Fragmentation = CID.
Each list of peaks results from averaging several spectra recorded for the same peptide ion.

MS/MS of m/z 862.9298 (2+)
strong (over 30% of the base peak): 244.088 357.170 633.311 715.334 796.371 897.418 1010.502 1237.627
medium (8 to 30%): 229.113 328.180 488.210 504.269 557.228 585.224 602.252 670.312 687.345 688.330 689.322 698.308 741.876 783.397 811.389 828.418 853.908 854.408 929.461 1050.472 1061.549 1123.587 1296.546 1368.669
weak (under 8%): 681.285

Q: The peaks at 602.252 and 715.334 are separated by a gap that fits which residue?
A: Measured gap 113.082 versus residue mass 113.084: a match to leucine or isoleucine (L/I).

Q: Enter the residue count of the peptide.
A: It has 14 residues.

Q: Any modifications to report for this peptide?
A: The answer is no.

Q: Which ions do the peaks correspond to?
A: 504.269 -> y4 | 633.311 -> y5 | 796.371 -> y6 | 897.418 -> y7 | 1010.502 -> y8 | 1123.587 -> y9 | 1237.627 -> y10 | 1368.669 -> y11 | 244.088 -> b2 | 357.170 -> b3 | 488.210 -> b4 | 602.252 -> b5 | 715.334 -> b6 | 828.418 -> b7 | 929.461 -> b8 | 585.224 -> b5-17 | 698.308 -> b6-17 | 811.389 -> b7-17 | 687.345 -> a6 | 853.908 -> prec-18^2 | 854.408 -> prec-17^2 | 229.113 -> internal-VE

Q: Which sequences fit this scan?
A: DQLMNLLTYETVER, probability 0.99

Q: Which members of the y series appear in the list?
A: y4, y5, y6, y7, y8, y9, y10 and y11.

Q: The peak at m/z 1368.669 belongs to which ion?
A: m/z 1368.669 is identified as y11, representing the last 11 residues (MNLLTYETVER), charge 1+.

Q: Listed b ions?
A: b2, b3, b4, b5, b6, b7 and b8.